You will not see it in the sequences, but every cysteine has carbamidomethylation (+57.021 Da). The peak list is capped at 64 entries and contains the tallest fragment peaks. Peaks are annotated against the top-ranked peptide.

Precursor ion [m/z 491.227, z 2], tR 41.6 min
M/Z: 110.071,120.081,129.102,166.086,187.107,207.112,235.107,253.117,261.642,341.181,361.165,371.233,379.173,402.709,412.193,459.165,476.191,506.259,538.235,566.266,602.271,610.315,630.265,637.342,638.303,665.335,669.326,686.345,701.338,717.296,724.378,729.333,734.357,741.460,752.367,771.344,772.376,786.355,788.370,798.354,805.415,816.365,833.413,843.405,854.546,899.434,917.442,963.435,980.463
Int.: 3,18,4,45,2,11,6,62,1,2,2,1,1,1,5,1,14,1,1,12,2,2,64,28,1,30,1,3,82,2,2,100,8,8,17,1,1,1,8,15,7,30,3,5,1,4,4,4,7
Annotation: y_1 166.086; y_2 253.117; y_5 506.259; b_3 361.165; b_4 476.191; b_6 630.265; b_7 729.333; b_8 816.365; y_2-H2O 235.107; b_4-CH4SO 412.193; b_4-NH3 459.165; b_6-CH4SO 566.266; b_7-CH4SO 665.335; b_8-CH4SO 752.367; b_8-H2O 798.354; a_6 602.271; a_7 701.338; a_8 788.370; int VS 187.107; int PGVS 341.181; Imm-F 120.081
Call: M[+15.9949]GRDPGVSF 99%
Molecular formula: C41H64N12O14S | Calculated mass: 980.4386 Da | Explained intensity: 81% | Backbone bonds with an ion: 5 of 8 | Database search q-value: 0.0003 | Protein: Outer kinetochore KNL1 complex subunit ZWINT (ZWINT, O95229) | Order taken from the database: M1-R3, P5-G6

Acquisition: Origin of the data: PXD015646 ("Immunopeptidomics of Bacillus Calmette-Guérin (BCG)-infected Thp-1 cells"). Sample conditions: organism: Homo sapiens infected with Mycobacterium bovis BCG; strain: THP-1; material: macrophage-like cells (PMA-differentiated); treatment: infection with BCG-GFP; extract: HLA class I-bound peptides (W6/32 immunoprecipitation); fraction: pooled odd HPLC fractions. There was no protease digestion in this experiment. Measurements were performed with Orbitrap Fusion Lumos as the instrument.